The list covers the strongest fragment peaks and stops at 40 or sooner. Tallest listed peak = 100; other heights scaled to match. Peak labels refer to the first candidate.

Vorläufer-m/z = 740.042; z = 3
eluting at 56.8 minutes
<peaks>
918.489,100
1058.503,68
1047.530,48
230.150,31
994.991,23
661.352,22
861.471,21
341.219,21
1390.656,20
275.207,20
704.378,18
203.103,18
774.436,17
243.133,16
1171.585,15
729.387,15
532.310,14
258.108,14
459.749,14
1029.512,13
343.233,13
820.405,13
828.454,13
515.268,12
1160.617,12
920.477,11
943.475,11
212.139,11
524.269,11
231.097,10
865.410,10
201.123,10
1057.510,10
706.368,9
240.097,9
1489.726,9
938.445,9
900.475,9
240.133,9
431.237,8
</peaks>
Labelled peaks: 201.12: int(SL) | 212.14: b2-H2O | 230.15: b2 | 243.13: int(LE) | 258.11: int(Q(deam)Q) | 275.21: y2 | 343.23: b3 | 431.24: y7 2+ | 459.75: y8 2+ | 515.27: y9-H2O 2+ | 524.27: y9 2+ | 532.31: y4 | 661.35: y5 | 729.39: b6 | 774.44: y6 | 828.45: b7 | 861.47: y7 | 865.41: y15-NH3 2+ | 900.48: y8-H2O | 918.49: y8 | 938.45: y16 2+ | 943.48: b8 | 994.99: y17 2+ | 1029.51: y9-H2O | 1047.53: y9 | 1058.50: b9 | 1160.62: y10 | 1171.59: b10 | 1390.66: y12 | 1489.73: y13
Proposed peptide: TKLEQ(deam)QVDDLEGSLEQEKK - 50%; TKLEQQ(deam)VDDLEGSLEQEKK - 45%

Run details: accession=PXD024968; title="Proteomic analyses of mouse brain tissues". The material is from Mus musculus. Protein digestion was performed with trypsin. Fragmentation by HCD; spectra measured on Q Exactive HF.